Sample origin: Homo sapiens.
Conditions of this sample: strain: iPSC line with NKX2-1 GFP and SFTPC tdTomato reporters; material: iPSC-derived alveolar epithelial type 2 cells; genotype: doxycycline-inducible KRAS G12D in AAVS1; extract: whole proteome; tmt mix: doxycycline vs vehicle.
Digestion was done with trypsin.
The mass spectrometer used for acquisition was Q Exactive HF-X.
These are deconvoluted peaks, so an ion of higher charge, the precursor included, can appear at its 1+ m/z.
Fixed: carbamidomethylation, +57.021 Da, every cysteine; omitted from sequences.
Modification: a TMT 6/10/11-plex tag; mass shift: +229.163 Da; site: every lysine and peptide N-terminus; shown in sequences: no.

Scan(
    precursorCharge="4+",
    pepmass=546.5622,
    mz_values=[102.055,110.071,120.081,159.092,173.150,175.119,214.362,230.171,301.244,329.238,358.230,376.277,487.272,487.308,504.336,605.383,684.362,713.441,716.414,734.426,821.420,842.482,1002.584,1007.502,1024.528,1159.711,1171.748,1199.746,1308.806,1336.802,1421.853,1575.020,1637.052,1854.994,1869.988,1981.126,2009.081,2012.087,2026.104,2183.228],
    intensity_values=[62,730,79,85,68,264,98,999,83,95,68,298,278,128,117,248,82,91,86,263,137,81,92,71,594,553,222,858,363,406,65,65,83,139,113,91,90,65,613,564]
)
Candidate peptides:
- VTSLGKDWHRPCLR: 0.60
Identified fragments: tag ion 230.171 | immonium H 110.071 | y7+ 1024.528 | parent+ 2183.228 | b7+ 1159.711 | y1+ 175.119 | y13+ 1854.994 | y6-NH3+ 821.420 | b1+ 329.238 | immonium W 159.092 | a1+ 301.244 | y5-NH3+ 684.362 | y7-NH3+ 1007.502